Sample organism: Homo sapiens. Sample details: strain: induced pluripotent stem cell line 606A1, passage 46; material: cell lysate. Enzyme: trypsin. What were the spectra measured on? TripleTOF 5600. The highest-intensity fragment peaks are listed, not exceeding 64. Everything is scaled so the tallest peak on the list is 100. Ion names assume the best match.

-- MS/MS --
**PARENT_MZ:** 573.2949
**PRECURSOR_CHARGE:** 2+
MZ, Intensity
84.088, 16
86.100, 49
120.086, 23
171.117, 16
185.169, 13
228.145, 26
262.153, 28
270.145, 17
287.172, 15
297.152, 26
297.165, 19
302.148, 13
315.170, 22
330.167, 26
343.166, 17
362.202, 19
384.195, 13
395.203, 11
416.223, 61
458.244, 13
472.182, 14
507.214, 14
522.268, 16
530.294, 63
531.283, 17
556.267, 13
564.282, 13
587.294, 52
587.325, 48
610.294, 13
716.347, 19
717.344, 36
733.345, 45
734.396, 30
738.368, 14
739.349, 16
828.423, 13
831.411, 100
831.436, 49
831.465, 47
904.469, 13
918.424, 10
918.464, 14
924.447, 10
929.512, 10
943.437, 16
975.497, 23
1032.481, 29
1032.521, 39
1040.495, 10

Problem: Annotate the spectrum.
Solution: 287.172: y3-H2O; 297.152: b4-H2O; 315.170: b4; 362.202: y4; 416.223: y9^2; 530.294: y6; 587.325: y7; 717.344: y8-NH3; 734.396: y8; 831.436: y9; 918.464: y10; 924.447: b11-H2O; 975.497: y11; 1032.521: y12

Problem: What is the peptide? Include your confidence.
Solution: LGGSPFGPAGTGK
Conf.: 0.99